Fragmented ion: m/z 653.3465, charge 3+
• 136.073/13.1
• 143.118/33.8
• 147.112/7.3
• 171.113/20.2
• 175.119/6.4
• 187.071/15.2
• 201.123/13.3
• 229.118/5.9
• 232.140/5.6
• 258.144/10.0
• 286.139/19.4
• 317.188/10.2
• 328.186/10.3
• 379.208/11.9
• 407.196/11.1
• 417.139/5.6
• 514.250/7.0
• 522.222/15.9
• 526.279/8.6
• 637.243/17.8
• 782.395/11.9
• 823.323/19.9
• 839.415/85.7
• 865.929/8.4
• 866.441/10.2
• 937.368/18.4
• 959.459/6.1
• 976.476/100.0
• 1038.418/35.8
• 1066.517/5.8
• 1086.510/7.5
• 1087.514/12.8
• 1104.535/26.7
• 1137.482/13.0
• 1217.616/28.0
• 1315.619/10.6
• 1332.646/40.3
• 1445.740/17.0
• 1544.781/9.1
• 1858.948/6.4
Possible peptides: {"VKGEVLDLQHGQQFFGR": "confident, 99%"}
Mods: none
Formula: C88H136N26O25
Monoisotopic mass: 1957.0170 Da
Share of listed intensity explained: 64%
Neutral mass: 1957.018 Da
Residues the ladder does not order: G3-E4
Peak assignments:
• 136.073/13.1 "?"
• 143.118/33.8 "?"
• 147.112/7.3 "?"
• 171.113/20.2 "?"
• 175.119/6.4 "y1+"
• 187.071/15.2 "internal-GE"
• 201.123/13.3 "internal-EV-CO"
• 229.118/5.9 "internal-EV"
• 232.140/5.6 "y2+"
• 258.144/10.0 "?"
• 286.139/19.4 "internal-GEV"
• 317.188/10.2 "?"
• 328.186/10.3 "internal-VLD"
• 379.208/11.9 "y3+"
• 407.196/11.1 "?"
• 417.139/5.6 "?"
• 514.250/7.0 "?"
• 522.222/15.9 "?"
• 526.279/8.6 "y4+"
• 637.243/17.8 "?"
• 782.395/11.9 "y6+"
• 823.323/19.9 "?"
• 839.415/85.7 "y7+"
• 865.929/8.4 "y15++"
• 866.441/10.2 "?"
• 937.368/18.4 "?"
• 959.459/6.1 "y8-NH3+"
• 976.476/100.0 "y8+"
• 1038.418/35.8 "?"
• 1066.517/5.8 "?"
• 1086.510/7.5 "?"
• 1087.514/12.8 "y9-NH3+"
• 1104.535/26.7 "y9+"
• 1137.482/13.0 "?"
• 1217.616/28.0 "y10+"
• 1315.619/10.6 "y11-NH3+"
• 1332.646/40.3 "y11+"
• 1445.740/17.0 "y12+"
• 1544.781/9.1 "y13+"
• 1858.948/6.4 "y16+"

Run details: Origin (species): Schistosoma mansoni. Conditions of this sample: material: male posterior third (back end); time: adult, 45 days after mouse infection; sex: male. Protease: trypsin.